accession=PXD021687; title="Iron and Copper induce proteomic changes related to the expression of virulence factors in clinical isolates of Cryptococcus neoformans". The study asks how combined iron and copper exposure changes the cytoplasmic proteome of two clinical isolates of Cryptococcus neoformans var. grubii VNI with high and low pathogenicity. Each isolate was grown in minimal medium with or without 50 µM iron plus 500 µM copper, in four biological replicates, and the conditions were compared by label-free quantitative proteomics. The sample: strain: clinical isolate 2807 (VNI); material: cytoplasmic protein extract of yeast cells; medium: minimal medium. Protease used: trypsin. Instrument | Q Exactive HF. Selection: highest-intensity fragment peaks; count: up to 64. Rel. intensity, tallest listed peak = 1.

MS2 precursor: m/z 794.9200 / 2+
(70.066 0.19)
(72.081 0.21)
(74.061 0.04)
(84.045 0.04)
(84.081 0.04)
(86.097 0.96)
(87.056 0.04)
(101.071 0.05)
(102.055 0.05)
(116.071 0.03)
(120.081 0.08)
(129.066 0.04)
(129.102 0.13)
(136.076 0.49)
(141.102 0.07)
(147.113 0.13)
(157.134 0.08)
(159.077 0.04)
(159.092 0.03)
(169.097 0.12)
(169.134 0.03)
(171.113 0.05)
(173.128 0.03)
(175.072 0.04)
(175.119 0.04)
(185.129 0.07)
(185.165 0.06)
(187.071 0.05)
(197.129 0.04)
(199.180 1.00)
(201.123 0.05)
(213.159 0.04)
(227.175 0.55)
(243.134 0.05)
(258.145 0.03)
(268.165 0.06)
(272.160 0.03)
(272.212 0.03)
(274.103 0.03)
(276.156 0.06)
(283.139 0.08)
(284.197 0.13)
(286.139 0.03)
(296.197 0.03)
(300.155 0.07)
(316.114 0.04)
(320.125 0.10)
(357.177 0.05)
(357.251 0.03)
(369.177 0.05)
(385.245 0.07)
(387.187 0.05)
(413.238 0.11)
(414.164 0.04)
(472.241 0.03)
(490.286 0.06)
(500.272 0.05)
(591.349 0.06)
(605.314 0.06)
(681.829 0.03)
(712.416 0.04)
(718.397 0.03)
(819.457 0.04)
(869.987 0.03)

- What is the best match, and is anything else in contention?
  IIGESLEELDTIEK [99%]

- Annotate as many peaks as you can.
  74.061: Imm-T; 84.045: Imm-E-H2O; 84.081: Imm-K-NH3; 86.097: Imm-L/I; 102.055: Imm-E; 129.102: y(1)-H2O; 147.113: y(1); 159.077: int. GE-CO; 171.113: int. IG; 173.128: int. SL-CO; 187.071: int. GE; 199.180: a(2); 201.123: int. SL; 227.175: b(2); 243.134: int. LE; 258.145: y(2)-H2O; 274.103: int. GES; 276.156: y(2); 284.197: b(3); 300.155: int. IGE; 385.245: a(4); 387.187: int. IGES; 413.238: b(4); 490.286: y(4); 500.272: b(5); 605.314: y(5); 681.829: y(12)^2; 718.397: y(6)

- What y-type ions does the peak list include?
  y1, y2, y4, y5, y6 and y12.

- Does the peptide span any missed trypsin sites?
  No, none.